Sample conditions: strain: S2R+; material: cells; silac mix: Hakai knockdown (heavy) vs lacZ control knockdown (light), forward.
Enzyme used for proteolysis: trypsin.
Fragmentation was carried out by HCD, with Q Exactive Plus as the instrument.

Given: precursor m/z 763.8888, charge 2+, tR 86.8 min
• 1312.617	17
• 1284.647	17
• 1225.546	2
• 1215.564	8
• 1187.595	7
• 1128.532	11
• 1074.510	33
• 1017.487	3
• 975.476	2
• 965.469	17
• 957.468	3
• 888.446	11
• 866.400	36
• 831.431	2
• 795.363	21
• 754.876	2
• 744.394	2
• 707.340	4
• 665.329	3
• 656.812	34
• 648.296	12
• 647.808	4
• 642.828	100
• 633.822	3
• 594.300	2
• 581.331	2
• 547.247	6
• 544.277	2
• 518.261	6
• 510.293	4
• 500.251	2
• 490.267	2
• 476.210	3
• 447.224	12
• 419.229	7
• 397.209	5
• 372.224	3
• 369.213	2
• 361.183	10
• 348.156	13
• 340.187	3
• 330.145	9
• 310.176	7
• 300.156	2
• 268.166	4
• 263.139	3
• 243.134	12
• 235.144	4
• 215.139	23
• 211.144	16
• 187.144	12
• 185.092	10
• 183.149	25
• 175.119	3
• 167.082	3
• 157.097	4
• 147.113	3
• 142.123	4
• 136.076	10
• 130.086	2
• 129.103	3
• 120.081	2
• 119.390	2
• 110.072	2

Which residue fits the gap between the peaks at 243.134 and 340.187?
Delta = 97.053; match: proline (P) (residue mass 97.053).

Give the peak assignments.
y1 147.113
y2 310.176
y5 581.331
y6 744.394
y7 831.431
y8 888.446
y10 1074.510
y11 1187.595
y11 2+ 594.300
y12 1284.647
y12 2+ 642.828
b2 243.134
b3 340.187
b5 510.293
b10 1017.487
y1-H2O 129.103
y1-NH3 130.086
y12-H2O 2+ 633.822
a2 215.139
internal-PL-CO 183.149
internal-PL 211.144
internal-VY-CO 235.144
internal-VY 263.139
internal-PLG 268.166
internal-LGE 300.156
internal-EPLG 397.209
immonium Y 136.076

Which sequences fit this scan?
LEPLGEGSYATVYK, probability 90%
Probable co-eluting peptide: ITPSYVAFTADGER, charge 2, m/z 763.88; its peaks: y1 175.119, y3 361.183, y4 476.210, y5 547.247, y6 648.296, y7 795.363, y8 866.400, y9 965.469, y10 1128.532, y11 1215.564, y12 1312.617